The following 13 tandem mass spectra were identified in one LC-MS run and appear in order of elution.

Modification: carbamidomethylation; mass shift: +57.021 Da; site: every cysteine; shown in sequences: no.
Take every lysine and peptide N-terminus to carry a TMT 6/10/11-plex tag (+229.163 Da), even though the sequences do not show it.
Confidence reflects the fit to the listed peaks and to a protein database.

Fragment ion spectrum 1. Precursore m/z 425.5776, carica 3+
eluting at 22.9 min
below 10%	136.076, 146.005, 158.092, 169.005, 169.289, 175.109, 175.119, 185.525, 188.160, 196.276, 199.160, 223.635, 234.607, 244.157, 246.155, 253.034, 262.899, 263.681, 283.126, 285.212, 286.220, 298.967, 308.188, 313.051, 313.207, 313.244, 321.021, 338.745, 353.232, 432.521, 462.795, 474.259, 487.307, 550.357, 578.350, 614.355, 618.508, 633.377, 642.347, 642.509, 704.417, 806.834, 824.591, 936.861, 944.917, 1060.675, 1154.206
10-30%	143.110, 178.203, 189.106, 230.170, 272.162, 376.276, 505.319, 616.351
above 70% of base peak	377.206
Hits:
1. M[Oxidation]PPAQEK: 0.99
Species: Mus musculus
Identified fragments:
mz,ion
377.206,b1
376.276,y1
230.170,cleaved tag
505.319,y2
616.351,y3-NH3
633.377,y3
578.350,b4-CH4SO
487.307,y2-H2O
474.259,b2
614.355,a4
642.347,b4
704.417,y4
244.157,y2-H2O++
308.188,y3-H2O++

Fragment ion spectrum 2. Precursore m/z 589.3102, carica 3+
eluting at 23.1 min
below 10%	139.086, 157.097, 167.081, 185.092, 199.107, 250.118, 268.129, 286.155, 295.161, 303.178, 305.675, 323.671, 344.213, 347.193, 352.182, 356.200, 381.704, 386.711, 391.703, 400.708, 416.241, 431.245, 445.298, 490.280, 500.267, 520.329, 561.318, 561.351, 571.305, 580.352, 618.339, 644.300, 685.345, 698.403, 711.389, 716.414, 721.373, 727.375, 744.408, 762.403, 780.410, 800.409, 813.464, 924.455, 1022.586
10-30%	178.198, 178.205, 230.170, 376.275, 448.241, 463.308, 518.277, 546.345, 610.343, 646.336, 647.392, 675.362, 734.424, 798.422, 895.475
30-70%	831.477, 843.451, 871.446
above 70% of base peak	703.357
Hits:
1. GGSSAGGPAPSTM[Oxidation]SK: 0.99
Species: Mus musculus
Identified fragments:
mz,ion
703.357,b7
831.477,y6-CH4SO
843.451,a9
871.446,b9
463.308,y2
646.336,b6
895.475,y6
734.424,y5-CH4SO
546.345,y3-CH4SO
798.422,y5
376.275,y1
518.277,b4
647.392,y4-CH4SO
610.343,y3
448.241,y6++
230.170,cleaved tag
675.362,a7
800.409,b8
711.389,y4
500.267,b4-H2O
490.280,a4
185.092,PS internal
157.097,PS-CO internal
685.345,b7-H2O
431.245,b3
416.241,y6-CH4SO++
445.298,y2-H2O
571.305,b5-H2O
167.081,PS-H2O internal
347.193,y4-H2O++
356.200,y4++
344.213,b2
305.675,y3++
618.339,a6
780.410,y5-H2O

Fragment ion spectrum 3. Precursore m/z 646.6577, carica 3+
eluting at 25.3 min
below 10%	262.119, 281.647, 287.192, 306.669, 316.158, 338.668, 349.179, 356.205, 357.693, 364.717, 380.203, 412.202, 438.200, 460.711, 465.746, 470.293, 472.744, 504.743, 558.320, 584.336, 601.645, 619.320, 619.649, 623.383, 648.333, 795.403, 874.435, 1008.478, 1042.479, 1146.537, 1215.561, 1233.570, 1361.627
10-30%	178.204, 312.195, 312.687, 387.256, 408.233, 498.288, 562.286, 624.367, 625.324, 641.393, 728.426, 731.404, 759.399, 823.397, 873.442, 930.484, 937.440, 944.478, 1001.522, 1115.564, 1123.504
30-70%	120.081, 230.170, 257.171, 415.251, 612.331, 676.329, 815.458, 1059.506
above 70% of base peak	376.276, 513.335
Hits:
1. GQM[Oxidation]NFNADSSQHK: 0.99
Species: Mus musculus
Identified fragments:
mz,ion
513.335,y2
376.276,y1
676.329,b4
612.331,b4-CH4SO
230.170,cleaved tag
257.171,y2++
1059.506,b8-CH4SO
415.251,b2
120.081,Imm-F
815.458,y5
930.484,y6
873.442,b6-CH4SO
759.399,b5-CH4SO
562.286,b3
728.426,y4
625.324,parent-CH4SO+++
312.687,y3-NH3++
624.367,y3-NH3
408.233,y5++
1001.522,y7
823.397,b5
641.393,y3
937.440,b6
498.288,b3-CH4SO
1115.564,y8
387.256,a2
1123.504,b8
944.478,b7-CH4SO
795.403,a5
1146.537,b9-CH4SO
1233.570,b10-CH4SO
1361.627,b11-CH4SO
262.119,NF internal
364.717,y4++
287.192,b1
623.383,y3-H2O
1008.478,b7
356.205,y4-NH3++
465.746,y6++
648.333,a4

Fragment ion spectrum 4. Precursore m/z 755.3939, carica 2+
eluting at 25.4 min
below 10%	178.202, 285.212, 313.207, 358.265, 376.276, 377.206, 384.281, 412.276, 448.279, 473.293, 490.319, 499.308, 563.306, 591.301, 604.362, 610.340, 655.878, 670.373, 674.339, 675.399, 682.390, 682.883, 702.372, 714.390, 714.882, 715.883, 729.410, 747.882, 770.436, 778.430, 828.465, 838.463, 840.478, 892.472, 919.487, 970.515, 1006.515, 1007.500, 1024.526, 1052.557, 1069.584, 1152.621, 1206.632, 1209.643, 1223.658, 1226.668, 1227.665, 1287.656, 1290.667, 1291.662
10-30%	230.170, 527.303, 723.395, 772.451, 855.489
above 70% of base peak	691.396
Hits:
1. M[Oxidation]VDM[Oxidation]PANNK: 0.90
Species: Mus musculus
Identified fragments:
mz,ion
723.395,parent-CH4SO++
527.303,b3-CH4SO
855.489,y6-CH4SO
772.451,y5
230.170,cleaved tag
358.265,y1-H2O
970.515,y7-CH4SO
591.301,b3
1069.584,y8-CH4SO
604.362,y3
376.276,y1
377.206,b1
490.319,y2
563.306,a3
674.339,b4-CH4SO
412.276,b2-CH4SO
919.487,y6
448.279,a2
675.399,y4
473.293,y2-NH3

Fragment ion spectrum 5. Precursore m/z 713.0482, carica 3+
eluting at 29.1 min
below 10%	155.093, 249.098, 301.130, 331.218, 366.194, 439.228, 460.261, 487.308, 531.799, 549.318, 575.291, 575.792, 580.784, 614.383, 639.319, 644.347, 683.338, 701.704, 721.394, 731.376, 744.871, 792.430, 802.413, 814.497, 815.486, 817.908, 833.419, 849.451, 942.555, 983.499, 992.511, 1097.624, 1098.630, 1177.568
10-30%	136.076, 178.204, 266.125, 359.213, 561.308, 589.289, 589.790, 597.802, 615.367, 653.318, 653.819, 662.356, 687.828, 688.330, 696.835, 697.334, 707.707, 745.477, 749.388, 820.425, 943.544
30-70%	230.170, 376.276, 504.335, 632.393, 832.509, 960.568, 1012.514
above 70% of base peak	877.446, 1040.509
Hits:
1. ETTTSAGYHQSIQQK: 0.99
Species: Mus musculus
Identified fragments:
mz,ion
877.446,b7
1040.509,b8
832.509,y5
632.393,y3
1012.514,a8
230.170,cleaved tag
376.276,y1
504.335,y2
960.568,y6
136.076,Imm-Y
745.477,y4
820.425,b6
749.388,b5
589.790,b9++ 13C
615.367,y3-NH3
266.125,HQ internal
943.544,y6-NH3
589.289,b9++
662.356,b4
359.213,b1
687.828,b11-H2O++
653.318,b10++
561.308,b3
696.835,b11++
731.376,b5-H2O
460.261,b2
614.383,y3-H2O
549.318,y7++
1098.630,y7 13C
802.413,b6-H2O
1097.624,y7
487.308,y2-NH3
721.394,a5
1177.568,b9
301.130,YH internal
792.430,a6
815.486,y5-NH3
644.347,b4-H2O
849.451,a7
331.218,a1
942.555,y6-H2O
814.497,y5-H2O

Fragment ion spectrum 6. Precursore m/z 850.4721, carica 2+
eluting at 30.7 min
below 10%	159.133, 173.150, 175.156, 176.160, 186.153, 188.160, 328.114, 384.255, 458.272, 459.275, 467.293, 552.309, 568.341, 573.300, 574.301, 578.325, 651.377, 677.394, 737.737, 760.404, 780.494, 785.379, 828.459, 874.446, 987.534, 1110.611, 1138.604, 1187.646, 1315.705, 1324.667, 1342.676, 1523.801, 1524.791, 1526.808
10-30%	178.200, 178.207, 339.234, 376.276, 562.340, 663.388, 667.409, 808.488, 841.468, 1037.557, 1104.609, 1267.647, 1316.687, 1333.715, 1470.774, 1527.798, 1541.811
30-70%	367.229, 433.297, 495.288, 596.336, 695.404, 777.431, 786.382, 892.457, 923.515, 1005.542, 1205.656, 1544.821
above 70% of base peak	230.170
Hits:
1. HQTVLDNTEGK: 0.99
Identified fragments:
mz,ion
230.170,cleaved tag
777.431,y5
367.229,b1
923.515,b6
433.297,y2
1005.542,y7
596.336,b3
495.288,b2
695.404,b4
1205.656,y9
892.457,y6
1333.715,y10
376.276,y1
1104.609,y8
339.234,a1
562.340,y3
808.488,b5
663.388,y4
1316.687,y10-NH3
841.468,parent-H2O++
667.409,a4
1267.647,b9
1037.557,b7
568.341,a3
677.394,b4-H2O
760.404,y5-NH3
1315.705,y10-H2O
467.293,a2
578.325,b3-H2O
1138.604,b8
1324.667,b10
1187.646,y9-H2O
780.494,a5
1110.611,a8
874.446,y6-H2O
987.534,y7-H2O

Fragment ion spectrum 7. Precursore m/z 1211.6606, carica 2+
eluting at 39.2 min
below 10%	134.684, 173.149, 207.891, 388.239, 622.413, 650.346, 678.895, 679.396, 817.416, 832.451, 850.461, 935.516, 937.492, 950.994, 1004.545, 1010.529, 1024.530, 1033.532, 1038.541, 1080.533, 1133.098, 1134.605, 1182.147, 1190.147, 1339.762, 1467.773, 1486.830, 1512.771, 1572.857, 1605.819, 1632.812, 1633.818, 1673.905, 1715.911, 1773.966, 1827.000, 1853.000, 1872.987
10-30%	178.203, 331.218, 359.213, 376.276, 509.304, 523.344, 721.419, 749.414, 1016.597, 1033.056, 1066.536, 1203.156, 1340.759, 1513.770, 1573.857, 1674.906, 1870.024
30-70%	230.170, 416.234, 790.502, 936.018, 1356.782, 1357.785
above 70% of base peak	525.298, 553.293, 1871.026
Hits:
1. EGHPVTSEPSRPEPAVFK: 0.99
Species: Mus musculus
Identified fragments:
mz,ion
553.293,b3
525.298,a3
230.170,cleaved tag
416.234,b2
1357.785,y10 13C
790.502,y5
1356.782,y10
359.213,b1
1870.024,y15
523.344,y2
1203.156,parent-NH3++
376.276,y1
1016.597,y7
1066.536,b8
331.218,a1
749.414,b5
1340.759,y10-NH3 13C
721.419,a5
1853.000,y15-NH3
1633.818,b13 13C
935.516,y15++
1339.762,y10-NH3
1673.905,y13
650.346,b4
1572.857,y12
679.396,y10++ 13C
622.413,y3
1038.541,a8
1632.812,b13
832.451,b6-H2O
850.461,b6
388.239,a2
678.895,y10++
937.492,b7

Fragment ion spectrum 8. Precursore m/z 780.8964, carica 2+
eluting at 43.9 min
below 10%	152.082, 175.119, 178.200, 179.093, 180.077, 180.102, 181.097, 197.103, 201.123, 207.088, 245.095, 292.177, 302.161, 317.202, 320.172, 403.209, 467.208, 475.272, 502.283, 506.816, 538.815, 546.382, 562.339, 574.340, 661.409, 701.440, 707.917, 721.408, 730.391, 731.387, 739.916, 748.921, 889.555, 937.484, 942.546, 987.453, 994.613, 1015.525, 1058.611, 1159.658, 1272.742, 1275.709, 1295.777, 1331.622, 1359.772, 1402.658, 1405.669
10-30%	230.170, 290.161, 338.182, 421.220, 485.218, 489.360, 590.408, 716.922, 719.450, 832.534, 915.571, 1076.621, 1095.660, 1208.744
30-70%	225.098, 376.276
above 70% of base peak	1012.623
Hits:
1. SGTVFSENTAYR: 0.90
Species: Mus musculus
Identified fragments:
mz,ion
230.170,cleaved tag
338.182,y2
320.172,y2-H2O
175.119,y1
574.340,b4
721.408,b5
937.484,b7
317.202,b1
987.453,y8
475.272,b3
Probable second peptide in the scan: SANVEAVDVAK (2+, m/z 780.95): y1 376.276, b3 502.283, y3 546.382, y4 661.409, b5 730.391, b8 1015.525

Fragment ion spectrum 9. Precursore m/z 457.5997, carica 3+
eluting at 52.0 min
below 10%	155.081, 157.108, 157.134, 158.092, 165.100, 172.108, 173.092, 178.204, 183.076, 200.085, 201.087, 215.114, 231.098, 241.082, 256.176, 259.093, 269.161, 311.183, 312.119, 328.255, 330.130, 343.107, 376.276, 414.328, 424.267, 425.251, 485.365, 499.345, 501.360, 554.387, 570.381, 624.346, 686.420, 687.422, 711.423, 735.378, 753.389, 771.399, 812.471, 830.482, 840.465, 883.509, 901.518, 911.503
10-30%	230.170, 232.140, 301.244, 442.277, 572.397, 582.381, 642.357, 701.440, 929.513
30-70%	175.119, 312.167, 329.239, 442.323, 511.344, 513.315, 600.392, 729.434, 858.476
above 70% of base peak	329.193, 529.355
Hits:
1. VISAEEALPGR: 0.99
Species: Mus musculus
Identified fragments:
mz,ion
329.193,y3
529.355,b3
729.434,b5
600.392,b4
329.239,b1
513.315,y5
511.344,b3-H2O
442.323,b2
312.167,y3-NH3
858.476,b6
175.119,y1
442.277,y4
642.357,y6
230.170,cleaved tag
301.244,a1
582.381,b4-H2O
572.397,a4
701.440,a5
232.140,y2
929.513,b7
165.100,y3++
830.482,a6
624.346,y6-H2O
241.082,EE-H2O internal
201.087,AE internal
215.114,y2-NH3
155.081,PG internal
501.360,a3
158.092,y1-NH3
414.328,a2
771.399,y7
753.389,y7-H2O
173.092,AE-CO internal
259.093,EE internal
425.251,y4-NH3
311.183,y3-H2O
840.465,b6-H2O
231.098,EE-CO internal
901.518,a7
312.119,AEE-H2O internal
330.130,AEE internal
911.503,b7-H2O
424.267,y4-H2O
157.108,y1-H2O
711.423,b5-H2O
183.076,AE-H2O internal

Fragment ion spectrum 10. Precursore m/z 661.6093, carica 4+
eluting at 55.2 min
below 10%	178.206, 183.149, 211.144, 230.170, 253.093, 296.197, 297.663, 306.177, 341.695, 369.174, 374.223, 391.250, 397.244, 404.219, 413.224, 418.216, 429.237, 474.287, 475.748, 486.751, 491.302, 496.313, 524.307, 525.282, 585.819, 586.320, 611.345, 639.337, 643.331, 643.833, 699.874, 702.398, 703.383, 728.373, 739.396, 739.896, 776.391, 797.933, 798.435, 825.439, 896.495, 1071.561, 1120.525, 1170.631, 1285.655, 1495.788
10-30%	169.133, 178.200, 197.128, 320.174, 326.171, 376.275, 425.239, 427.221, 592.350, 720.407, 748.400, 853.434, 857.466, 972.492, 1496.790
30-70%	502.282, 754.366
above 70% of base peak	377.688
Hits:
1. GSQHDVPVVPLDVVDHQTDK: 0.99
Species: Mus musculus
Identified fragments:
mz,ion
377.688,b5++
502.282,b3
754.366,b5
197.128,VP internal
748.400,y11++
169.133,VP-CO internal
592.350,y3
326.171,PLD internal
376.275,y1
972.492,y6
720.407,y4
857.466,y5
427.221,b6++
853.434,b6
320.174,b4++
425.239,VPLD internal
1496.790,y11 13C
1071.561,y7
639.337,b4
474.287,a3
230.170,cleaved tag
1495.788,y11
296.197,VPV internal
253.093,HD internal
475.748,b7++
798.435,y12++ 13C
491.302,y2
374.223,b2
524.307,PLDVV internal
643.833,y9++ 13C
429.237,y5++
183.149,PL-CO internal
825.439,a6
643.331,y9++
369.174,b5-NH3++
797.933,y12++
1285.655,y9
211.144,PL internal
699.874,y10++
586.320,y8++ 13C
1170.631,y8
486.751,y6++
525.282,b8++
585.819,y8++
611.345,a4
739.396,y11-H2O++
702.398,y4-H2O
703.383,y4-NH3
418.216,b6-H2O++

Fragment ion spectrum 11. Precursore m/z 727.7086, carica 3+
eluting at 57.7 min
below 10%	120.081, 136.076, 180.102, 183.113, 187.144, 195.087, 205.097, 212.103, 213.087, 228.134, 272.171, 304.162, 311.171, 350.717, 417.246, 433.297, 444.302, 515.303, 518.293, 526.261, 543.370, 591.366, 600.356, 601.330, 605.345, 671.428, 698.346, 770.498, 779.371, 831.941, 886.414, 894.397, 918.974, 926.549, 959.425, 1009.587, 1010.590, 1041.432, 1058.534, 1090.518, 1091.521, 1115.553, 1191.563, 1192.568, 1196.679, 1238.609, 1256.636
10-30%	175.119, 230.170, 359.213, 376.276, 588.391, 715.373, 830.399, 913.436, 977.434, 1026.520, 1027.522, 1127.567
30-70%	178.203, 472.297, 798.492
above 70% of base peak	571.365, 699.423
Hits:
1. ELVQVQTLM[Oxidation]DNM[Oxidation]TLER: 0.99
Species: Mus musculus
Identified fragments:
mz,ion
699.423,b4
571.365,b3
472.297,b2
798.492,b5
359.213,b1
175.119,y1
715.373,y6-CH4SO
830.399,y7-CH4SO
977.434,y8-CH4SO
230.170,cleaved tag
894.397,y7
671.428,a4
926.549,b6
543.370,a3
1192.568,y10-CH4SO 13C
779.371,y6
1191.563,y10-CH4SO
518.293,y4
444.302,a2
1091.521,y9-CH4SO 13C
417.246,y3
1010.590,b7-H2O 13C
1090.518,y9-CH4SO
304.162,y2
601.330,y5-CH4SO
1041.432,y8
1009.587,b7-H2O
770.498,a5
228.134,VQ internal

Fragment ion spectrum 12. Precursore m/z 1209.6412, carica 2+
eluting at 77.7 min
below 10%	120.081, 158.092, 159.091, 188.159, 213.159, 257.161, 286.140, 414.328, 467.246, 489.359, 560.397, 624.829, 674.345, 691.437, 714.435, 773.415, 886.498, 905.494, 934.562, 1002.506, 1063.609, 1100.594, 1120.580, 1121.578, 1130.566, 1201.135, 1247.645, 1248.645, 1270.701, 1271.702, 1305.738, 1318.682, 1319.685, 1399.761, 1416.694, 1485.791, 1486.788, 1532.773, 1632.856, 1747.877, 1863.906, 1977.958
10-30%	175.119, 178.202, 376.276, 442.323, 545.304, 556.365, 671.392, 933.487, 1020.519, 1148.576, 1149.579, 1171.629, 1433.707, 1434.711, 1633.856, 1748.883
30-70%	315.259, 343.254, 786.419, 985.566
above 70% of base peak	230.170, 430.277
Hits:
1. IVNDDFSQVADVLVEDGVVR: 0.99
Species: Mus musculus
Identified fragments:
mz,ion
430.277,y4
230.170,cleaved tag
343.254,b1
985.566,y9
786.419,b5
315.259,a1
671.392,b4
442.323,b2
175.119,y1
1149.579,b8 13C
1148.576,b8
1434.711,b11 13C
545.304,y5
933.487,b6
1433.707,b11
1171.629,y11
556.365,b3
1020.519,b7
1486.788,y14 13C
257.161,y2-NH3
1271.702,y12 13C
1632.856,y15
674.345,y6
1201.135,parent-NH3++
1270.701,y12
1485.791,y14
773.415,y7
886.498,y8
1247.645,b9
1130.566,b8-H2O
1416.694,b11-NH3
1100.594,y10
1532.773,b12
1319.685,b10 13C
1002.506,b7-H2O
286.140,VAD internal
120.081,Imm-F
1747.877,y16
1318.682,b10
213.159,VL internal
158.092,y1-NH3
414.328,a2
1120.580,a8
905.494,a6

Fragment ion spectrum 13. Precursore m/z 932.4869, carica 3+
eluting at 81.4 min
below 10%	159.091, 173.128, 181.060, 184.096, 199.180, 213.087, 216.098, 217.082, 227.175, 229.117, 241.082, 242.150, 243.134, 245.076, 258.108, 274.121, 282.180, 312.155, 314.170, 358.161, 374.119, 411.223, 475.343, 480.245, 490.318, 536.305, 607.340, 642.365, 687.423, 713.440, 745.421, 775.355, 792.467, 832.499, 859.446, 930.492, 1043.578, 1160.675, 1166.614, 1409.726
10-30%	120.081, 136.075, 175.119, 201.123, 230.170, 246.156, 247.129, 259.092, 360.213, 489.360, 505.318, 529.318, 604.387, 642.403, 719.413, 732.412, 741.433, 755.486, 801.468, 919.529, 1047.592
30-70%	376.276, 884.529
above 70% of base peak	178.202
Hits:
1. ALDLLEYIDEEEDVSIDDLK: 0.99
Species: Mus musculus
Identified fragments:
mz,ion
376.276,y1
884.529,b6
230.170,cleaved tag
489.360,y2
604.387,y3
1047.592,b7
755.486,b5
136.075,Imm-Y
919.529,y6
719.413,y4
642.403,b4
360.213,y4++
529.318,b3
358.161,IDE internal
1160.675,b8
832.499,y5
374.119,DEE internal

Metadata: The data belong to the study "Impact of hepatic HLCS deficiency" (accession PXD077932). Species sampled: Mus musculus. Digestion of the proteins employed trypsin. Instrument: Orbitrap Fusion Lumos; fragmentation: HCD.